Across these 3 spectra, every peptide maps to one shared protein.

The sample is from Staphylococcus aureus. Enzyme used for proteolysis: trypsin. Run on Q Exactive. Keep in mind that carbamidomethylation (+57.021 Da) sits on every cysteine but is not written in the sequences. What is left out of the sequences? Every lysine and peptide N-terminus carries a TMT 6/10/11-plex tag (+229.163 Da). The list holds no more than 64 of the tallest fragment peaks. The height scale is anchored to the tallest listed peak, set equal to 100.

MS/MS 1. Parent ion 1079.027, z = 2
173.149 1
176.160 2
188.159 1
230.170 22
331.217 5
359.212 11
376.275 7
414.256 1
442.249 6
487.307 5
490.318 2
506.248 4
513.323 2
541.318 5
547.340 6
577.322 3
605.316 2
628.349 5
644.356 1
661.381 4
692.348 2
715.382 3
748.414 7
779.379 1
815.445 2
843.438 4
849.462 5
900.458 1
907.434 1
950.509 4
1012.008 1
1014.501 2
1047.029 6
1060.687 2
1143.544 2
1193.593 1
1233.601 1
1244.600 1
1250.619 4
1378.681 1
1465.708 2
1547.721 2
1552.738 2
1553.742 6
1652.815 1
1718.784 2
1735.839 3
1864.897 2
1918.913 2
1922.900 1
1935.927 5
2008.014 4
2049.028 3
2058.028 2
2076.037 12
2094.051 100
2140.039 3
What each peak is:
- tag ion, 230.170
- b(1), 359.212
- y(5), 748.414
- y(1), 376.275
- precursor-CH4SO++, 1047.029
- y(3), 547.340
- b(2)-CH4SO, 442.249
- b(3)-CH4SO, 541.318
- a(1), 331.217
- b(4)-CH4SO, 628.349
- y(6), 849.462
- y(4), 661.381
- b(2), 506.248
- y(7), 950.509
- y(10), 1250.619
- b(6)-CH4SO, 843.438
- a(3), 577.322
- b(5)-CH4SO, 715.382
- y(2), 490.318
- b(3), 605.316
- y(12), 1465.708
- b(8)-CH4SO, 1014.501
- b(9)-CH4SO, 1143.544
- y(13), 1552.738
- b(4), 692.348
- b(10)-CH4SO, 1244.600
- y(4)-NH3, 644.356
- y(11), 1378.681
- b(5), 779.379
- y(9), 1193.593
- b(7)-CH4SO, 900.458
- b(6), 907.434
Putative peptide: EM[+15.9949]VSSQGNETTSNGNK, 99%

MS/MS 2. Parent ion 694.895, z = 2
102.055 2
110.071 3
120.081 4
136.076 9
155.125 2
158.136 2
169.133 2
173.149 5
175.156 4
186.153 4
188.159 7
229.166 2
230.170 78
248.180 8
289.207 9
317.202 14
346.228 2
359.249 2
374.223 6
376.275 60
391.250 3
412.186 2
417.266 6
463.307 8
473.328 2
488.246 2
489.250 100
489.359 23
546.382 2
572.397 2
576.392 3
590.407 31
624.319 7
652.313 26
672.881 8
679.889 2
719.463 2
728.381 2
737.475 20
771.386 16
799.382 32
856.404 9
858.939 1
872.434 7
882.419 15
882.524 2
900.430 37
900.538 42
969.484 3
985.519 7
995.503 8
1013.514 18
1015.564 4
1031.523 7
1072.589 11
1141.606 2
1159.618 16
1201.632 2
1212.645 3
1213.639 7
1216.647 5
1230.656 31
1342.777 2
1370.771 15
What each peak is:
- b(3), 489.250
- tag ion, 230.170
- y(1), 376.275
- y(5), 900.538
- b(6), 900.430
- b(5), 799.382
- y(3), 590.407
- b(4), 652.313
- y(2), 489.359
- y(4), 737.475
- b(7), 1013.514
- a(5), 771.386
- b(6)-H2O, 882.419
- b(1), 317.202
- y(7), 1072.589
- Y immonium, 136.076
- a(1), 289.207
- b(7)-H2O, 995.503
- a(6), 872.434
- a(7), 985.519
- a(4), 624.319
- b(2), 374.223
- F immonium, 120.081
- y(6), 1015.564
- y(1)-NH3, 359.249
- a(2), 346.228
- y(5)-H2O, 882.524
- y(3)-H2O, 572.397
- internal YFT, 412.186
- y(4)-H2O, 719.463
Putative peptide: SGDYFTIK, 99%

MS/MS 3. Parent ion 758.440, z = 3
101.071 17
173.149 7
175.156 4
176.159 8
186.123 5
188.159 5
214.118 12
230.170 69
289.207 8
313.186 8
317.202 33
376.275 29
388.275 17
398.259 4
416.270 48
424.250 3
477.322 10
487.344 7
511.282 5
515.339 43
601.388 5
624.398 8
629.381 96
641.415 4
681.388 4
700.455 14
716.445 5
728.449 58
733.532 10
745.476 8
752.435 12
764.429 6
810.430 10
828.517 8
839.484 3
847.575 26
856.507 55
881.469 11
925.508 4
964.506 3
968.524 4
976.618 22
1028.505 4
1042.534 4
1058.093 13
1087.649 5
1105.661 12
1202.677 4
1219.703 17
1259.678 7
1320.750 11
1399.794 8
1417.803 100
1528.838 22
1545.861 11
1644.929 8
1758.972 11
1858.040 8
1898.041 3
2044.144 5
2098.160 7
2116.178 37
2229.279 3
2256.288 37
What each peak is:
- y(8), 1417.803
- b(4), 629.381
- tag ion, 230.170
- b(5), 728.449
- b(6), 856.507
- b(2), 416.270
- b(3), 515.339
- b(1), 317.202
- y(1), 376.275
- y(3), 847.575
- y(4), 976.618
- y(9)-NH3, 1528.838
- y(6), 1219.703
- a(2), 388.275
- Q immonium, 101.071
- a(5), 700.455
- precursor-H2O+++, 752.435
- y(5), 1105.661
- internal VN, 214.118
- y(11), 1758.972
- y(9), 1545.861
- y(7), 1320.750
- y(2), 733.532
- y(12), 1858.040
- y(8)-H2O, 1399.794
- a(6), 828.517
- internal VVN, 313.186
- a(1), 289.207
- y(10), 1644.929
- a(3), 487.344
- y(9)-H2O++, 764.429
- a(4), 601.388
- internal VN-CO, 186.123
- y(5)-H2O, 1087.649
- y(6)-NH3, 1202.677
- b(2)-H2O, 398.259
- b(13), 1898.041
- b(6)-NH3, 839.484
Putative peptide: SVVNVQPTNEENKK, 99%

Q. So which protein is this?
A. Serine-aspartate repeat-containing protein D (sdrD, Q99W47).

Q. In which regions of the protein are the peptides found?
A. EMVSSQGNETTSNGNK (94-109), SVVNVQPTNEENKK (165-178), SGDYFTIK (289-296).

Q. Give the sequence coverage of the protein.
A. The protein has 1385 residues and they cover 38 of them (3%).